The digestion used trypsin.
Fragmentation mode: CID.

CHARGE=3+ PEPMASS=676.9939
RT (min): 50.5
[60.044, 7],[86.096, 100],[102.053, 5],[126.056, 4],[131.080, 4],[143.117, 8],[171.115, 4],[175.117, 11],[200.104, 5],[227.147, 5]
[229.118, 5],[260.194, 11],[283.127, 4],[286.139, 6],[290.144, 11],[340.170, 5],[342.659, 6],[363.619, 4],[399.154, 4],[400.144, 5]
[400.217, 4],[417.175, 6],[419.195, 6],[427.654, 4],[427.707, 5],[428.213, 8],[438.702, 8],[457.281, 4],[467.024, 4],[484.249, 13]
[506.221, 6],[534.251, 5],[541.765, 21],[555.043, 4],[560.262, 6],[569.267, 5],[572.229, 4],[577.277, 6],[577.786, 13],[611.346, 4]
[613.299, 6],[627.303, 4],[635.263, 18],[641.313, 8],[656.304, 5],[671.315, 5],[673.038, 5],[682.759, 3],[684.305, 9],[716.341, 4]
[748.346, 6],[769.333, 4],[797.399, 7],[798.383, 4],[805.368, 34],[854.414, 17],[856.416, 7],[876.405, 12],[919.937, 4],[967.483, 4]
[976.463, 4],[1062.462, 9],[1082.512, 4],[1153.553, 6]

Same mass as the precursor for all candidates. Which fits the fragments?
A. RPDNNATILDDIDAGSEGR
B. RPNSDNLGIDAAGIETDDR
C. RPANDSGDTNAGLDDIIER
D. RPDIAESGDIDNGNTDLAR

B (RPNSDNLGIDAAGIETDDR).

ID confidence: 99%
Peak assignments:
S immonium 60.044
L/I immonium 86.096
E immonium 102.053
y1 175.117
int. AAG 200.104
int. ID 229.118
int. GID 286.139
y2 290.144
b6^2 342.659
b8-NH3^2 419.195
b8^2 427.707
y8^2 438.702
b9^2 484.249
y4 506.221
b10^2 541.765
b11^2 577.277
y5 635.263
b13^2 641.313
prec-NH3^3 671.315
b6 684.305
y6 748.346
b7 797.399
y7 805.368
b8 854.414
y8 876.405
b9 967.483
y10 1062.462
b10 1082.512
b11 1153.553